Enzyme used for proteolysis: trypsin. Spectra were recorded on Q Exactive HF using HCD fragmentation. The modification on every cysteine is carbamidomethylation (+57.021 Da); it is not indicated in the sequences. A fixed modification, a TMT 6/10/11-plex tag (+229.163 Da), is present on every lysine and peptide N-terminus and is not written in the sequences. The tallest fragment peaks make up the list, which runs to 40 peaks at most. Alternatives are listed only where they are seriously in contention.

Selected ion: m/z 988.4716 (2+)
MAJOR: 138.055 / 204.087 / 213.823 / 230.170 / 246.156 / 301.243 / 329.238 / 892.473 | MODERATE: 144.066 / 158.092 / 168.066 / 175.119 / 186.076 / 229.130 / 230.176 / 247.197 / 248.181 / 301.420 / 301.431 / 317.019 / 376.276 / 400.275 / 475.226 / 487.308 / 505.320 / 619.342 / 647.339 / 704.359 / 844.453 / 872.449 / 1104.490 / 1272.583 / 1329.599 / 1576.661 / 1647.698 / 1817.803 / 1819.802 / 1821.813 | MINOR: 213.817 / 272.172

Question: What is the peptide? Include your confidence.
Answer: VASCGPAPTSGSAENDAR (confidence 0.99)

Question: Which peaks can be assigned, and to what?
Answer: y1-NH3 (158.092) | y1 (175.119) | y2-NH3 (229.130) | cleaved tag (230.170) | y2 (246.156) | a1 (301.243) | b1 (329.238) | b2 (400.275) | y4 (475.226) | b3 (487.308) | a4 (619.342) | b4 (647.339) | b5 (704.359) | a7 (844.453) | b7 (872.449) | y11 (1104.490) | y13 (1272.583) | y14 (1329.599) | y16 (1576.661) | y17 (1647.698)

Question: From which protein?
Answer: Rap guanine nucleotide exchange factor 5 (Rapgef5, Q8C0Q9), residues 285 to 302.

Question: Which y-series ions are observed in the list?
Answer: y1, y2, y4, y11, y13, y14, y16 and y17.

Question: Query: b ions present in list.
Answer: b1, b2, b3, b4, b5 and b7.